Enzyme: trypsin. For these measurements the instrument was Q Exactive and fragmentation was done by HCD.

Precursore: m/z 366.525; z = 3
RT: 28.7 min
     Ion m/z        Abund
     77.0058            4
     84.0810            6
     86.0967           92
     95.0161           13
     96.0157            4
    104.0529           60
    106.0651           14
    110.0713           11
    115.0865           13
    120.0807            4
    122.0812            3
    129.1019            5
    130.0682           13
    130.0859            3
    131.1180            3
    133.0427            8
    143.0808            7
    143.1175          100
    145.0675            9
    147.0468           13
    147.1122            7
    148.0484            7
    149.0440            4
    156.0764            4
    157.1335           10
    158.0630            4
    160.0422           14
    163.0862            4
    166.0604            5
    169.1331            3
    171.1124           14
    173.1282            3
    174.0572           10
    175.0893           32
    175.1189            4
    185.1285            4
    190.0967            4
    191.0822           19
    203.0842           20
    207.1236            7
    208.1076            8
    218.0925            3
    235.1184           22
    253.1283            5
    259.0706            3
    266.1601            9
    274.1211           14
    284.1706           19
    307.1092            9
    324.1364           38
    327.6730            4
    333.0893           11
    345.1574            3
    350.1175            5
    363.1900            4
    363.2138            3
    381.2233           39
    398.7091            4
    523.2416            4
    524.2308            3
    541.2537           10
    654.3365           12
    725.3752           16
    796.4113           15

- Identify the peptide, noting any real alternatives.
  - GLMAALC[Carbamidomethyl]PHK 99%

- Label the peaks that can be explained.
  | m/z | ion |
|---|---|
| 143.1175 | a2 |
| 86.0967 | imm. L/I |
| 104.0529 | imm. M |
| 381.2233 | y3 |
| 175.0893 | internal-MA-CO |
| 235.1184 | internal-PH |
| 203.0842 | internal-MA |
| 284.1706 | y2 |
| 725.3752 | y6 |
| 796.4113 | y7 |
| 171.1124 | b2 |
| 274.1211 | internal-LC[Carbamidomethyl] |
| 115.0865 | internal-AA-CO |
| 654.3365 | y5 |
| 110.0713 | imm. H |
| 157.1335 | internal-AL-CO |
| 541.2537 | y4 |
| 266.1601 | y2-H2O |
| 133.0427 | imm. C(cam) |
| 143.0808 | internal-AA |
| 147.1122 | y1 |
| 207.1236 | internal-PH-CO |
| 84.0810 | imm. K-NH3 |
| 129.1019 | y1-H2O |
| 363.1900 | y6(2+) |
| 327.6730 | y5(2+) |
| 398.7091 | y7(2+) |
| 185.1285 | internal-AL |
| 523.2416 | y4-H2O |
| 130.0859 | y1-NH3 |
| 363.2138 | y3-H2O |
| 345.1574 | internal-ALC[Carbamidomethyl] |
| 524.2308 | y4-NH3 |

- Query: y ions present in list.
  y1, y2, y3, y4, y5, y6 and y7.

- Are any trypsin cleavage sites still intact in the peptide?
  No site was missed.

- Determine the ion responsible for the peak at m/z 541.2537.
  m/z 541.2537, ion y4, the last 4 residues (CPHK), charge 1+.